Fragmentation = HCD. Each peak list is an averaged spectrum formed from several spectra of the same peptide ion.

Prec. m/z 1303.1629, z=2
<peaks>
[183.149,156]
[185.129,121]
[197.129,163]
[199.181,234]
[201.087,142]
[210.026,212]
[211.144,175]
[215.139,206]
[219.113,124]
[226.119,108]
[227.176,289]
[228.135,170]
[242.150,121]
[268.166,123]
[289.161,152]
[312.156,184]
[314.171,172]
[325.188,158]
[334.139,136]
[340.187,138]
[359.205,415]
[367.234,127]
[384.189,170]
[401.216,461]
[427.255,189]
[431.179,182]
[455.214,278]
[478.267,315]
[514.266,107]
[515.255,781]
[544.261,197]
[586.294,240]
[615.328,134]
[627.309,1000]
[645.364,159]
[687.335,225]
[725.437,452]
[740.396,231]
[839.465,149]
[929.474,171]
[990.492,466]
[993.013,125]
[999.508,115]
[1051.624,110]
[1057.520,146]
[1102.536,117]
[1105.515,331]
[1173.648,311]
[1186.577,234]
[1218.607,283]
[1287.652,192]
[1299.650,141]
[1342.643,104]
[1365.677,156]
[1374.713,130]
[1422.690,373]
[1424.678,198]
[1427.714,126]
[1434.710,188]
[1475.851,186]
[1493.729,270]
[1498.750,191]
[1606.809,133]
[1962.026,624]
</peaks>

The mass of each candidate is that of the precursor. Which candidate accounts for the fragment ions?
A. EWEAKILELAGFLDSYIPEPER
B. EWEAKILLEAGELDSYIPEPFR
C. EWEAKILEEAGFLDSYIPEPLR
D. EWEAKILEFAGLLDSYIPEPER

Candidate A.

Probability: 0.99
Identified fragments:
401.216  y3 +PER
627.309  y5 +PE
740.396  y6 +I
990.492  y8 +SY
1105.515  y9 +D
1218.607  y10 +L
1365.677  y11 +F
1422.690  y12 +G
1493.729  y13 +A
1606.809  y14 +L
1962.026  y17 +ILE
999.508  b8
384.189  y3-17
242.150  internal-LAG
314.171  internal-ELA
340.187  internal-IPE
427.255  internal-LELA
515.255  internal-WEAK